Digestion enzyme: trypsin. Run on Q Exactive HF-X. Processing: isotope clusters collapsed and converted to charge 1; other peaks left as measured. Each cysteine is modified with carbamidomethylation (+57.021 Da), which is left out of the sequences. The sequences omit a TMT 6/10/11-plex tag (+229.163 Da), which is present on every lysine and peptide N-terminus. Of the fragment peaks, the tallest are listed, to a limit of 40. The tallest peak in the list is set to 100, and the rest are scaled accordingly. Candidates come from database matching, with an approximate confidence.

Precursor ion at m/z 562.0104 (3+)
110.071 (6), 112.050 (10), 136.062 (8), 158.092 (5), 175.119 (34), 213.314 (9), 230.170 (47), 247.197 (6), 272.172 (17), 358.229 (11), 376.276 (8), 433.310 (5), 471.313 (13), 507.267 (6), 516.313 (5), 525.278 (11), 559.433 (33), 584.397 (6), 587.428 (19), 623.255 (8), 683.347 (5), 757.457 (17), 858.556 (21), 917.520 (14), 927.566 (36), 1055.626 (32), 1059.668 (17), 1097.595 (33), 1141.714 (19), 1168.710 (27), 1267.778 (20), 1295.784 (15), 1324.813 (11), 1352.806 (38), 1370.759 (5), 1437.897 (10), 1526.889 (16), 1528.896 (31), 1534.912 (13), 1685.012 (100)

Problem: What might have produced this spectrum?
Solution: {"KPQDQLVIER": "very high"}

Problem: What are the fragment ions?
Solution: {"158.092": "y1-NH3+", "175.119": "y1+", "230.170": "whole tag", "516.313": "y4+", "559.433": "a1+", "587.428": "b1+", "757.457": "y6+", "927.566": "b4+", "1055.626": "b5+", "1097.595": "y9+", "1168.710": "b6+", "1267.778": "b7+"}

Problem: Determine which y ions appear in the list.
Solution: y1, y4, y6 and y9.

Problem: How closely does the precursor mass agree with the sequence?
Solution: Error +0.5 ppm vs. calculated m/z 562.0101.

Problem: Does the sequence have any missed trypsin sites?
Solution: No, none.